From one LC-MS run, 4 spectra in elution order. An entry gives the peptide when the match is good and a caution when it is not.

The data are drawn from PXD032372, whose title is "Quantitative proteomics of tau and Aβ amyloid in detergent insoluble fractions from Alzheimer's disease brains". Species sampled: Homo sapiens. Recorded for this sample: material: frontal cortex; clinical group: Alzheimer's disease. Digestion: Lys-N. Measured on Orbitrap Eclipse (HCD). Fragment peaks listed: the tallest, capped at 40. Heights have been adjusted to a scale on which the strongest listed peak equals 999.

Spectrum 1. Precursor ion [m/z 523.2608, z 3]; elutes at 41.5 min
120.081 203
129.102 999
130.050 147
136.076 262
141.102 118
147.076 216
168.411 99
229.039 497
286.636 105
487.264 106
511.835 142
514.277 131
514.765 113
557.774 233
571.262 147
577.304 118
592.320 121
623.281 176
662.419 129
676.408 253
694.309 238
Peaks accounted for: nothing assigned
Call: unidentified
Precursor neutral mass: 1566.761 Da

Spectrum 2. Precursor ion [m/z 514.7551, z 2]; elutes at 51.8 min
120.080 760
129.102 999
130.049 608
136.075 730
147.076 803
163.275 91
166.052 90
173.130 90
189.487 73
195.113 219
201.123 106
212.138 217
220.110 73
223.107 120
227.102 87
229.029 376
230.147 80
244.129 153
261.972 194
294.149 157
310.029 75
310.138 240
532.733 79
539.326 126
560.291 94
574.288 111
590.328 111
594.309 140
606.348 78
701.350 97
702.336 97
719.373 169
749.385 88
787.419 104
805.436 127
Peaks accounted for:
120.080 → F immonium
130.049 → y1-NH3
136.075 → Y immonium
147.076 → y1
173.130 → internal SL-CO
201.123 → internal SL
310.138 → y2
590.328 → b5
701.350 → b6-H2O
702.336 → b6-NH3
719.373 → b6
Call: KNSLFEYQ, 0.40; or KSAVGFEYQ, 0.35
Precursor neutral mass: 1027.496 Da

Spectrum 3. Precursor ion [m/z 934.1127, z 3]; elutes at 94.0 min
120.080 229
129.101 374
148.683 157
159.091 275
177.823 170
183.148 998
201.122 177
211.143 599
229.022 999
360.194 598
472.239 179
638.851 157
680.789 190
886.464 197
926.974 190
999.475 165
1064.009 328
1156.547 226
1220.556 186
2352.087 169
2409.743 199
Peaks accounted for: nothing assigned
Call: unassigned
Precursor neutral mass: 2799.316 Da

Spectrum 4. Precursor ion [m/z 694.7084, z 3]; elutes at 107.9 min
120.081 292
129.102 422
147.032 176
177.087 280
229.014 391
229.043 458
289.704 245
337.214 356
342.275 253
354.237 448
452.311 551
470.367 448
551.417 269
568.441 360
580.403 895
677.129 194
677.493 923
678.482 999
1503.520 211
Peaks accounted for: nothing assigned
Call: unassigned
Precursor neutral mass: 2081.103 Da